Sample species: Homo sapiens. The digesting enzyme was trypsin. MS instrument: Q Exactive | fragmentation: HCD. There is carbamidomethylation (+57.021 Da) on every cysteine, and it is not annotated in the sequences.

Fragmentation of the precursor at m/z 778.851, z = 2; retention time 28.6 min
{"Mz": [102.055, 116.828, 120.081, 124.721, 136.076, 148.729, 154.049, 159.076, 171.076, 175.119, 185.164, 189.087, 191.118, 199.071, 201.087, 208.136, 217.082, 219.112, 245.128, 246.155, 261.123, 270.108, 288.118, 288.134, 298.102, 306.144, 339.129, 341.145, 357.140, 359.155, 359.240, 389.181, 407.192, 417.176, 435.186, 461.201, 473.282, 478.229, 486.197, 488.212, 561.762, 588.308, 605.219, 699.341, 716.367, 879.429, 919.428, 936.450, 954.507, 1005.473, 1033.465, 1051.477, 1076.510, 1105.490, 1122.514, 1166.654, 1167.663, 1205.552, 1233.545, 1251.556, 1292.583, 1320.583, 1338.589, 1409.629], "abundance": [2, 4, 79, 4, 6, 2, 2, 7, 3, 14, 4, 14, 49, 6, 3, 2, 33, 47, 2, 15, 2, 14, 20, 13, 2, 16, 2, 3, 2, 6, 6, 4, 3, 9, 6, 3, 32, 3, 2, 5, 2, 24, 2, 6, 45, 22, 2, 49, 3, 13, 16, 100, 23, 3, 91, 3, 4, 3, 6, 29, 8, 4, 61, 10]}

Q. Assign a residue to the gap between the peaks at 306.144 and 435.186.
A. Taking the difference yields 129.042, in agreement with glutamate (E), residue mass 129.043.

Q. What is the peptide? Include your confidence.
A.
1. FASEAS(fo)GYQDNIAR	90%

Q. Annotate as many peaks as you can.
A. 102.055 is Imm-E | 120.081 is Imm-F | 136.076 is Imm-Y | 159.076 is int. AS | 175.119 is y1 | 189.087 is int. SE-CO | 191.118 is a2 | 199.071 is int. SE-H2O | 201.087 is int. EA | 217.082 is int. SE | 219.112 is b2 | 246.155 is y2 | 270.108 is int. ASE-H2O | 288.118 is int. ASE | 288.134 is b3-H2O | 306.144 is b3 | 359.155 is int. ASEA | 359.240 is y3 | 407.192 is a4 | 417.176 is b4-H2O | 435.186 is b4 | 473.282 is y4 | 488.212 is b5-H2O | 561.762 is y10++ | 588.308 is y5 | 699.341 is y6-NH3 | 716.367 is y6 | 879.429 is y7 | 919.428 is y8-NH3 | 936.450 is y8 | 1033.465 is y9-H2O | 1051.477 is y9 | 1105.490 is y10-NH3 | 1122.514 is y10 | 1233.545 is y11-H2O | 1251.556 is y11 | 1320.583 is y12-H2O | 1338.589 is y12 | 1409.629 is y13

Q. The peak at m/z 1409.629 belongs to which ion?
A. The signal at m/z 1409.629 corresponds to y13, namely the last 13 residues (ASEASGYQDNIAR), charge 1+.

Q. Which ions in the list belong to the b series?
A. b2, b3 and b4.

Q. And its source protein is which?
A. Desmin (DES, P17661), residues 356 to 369.

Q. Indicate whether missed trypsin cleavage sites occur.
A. The peptide contains none.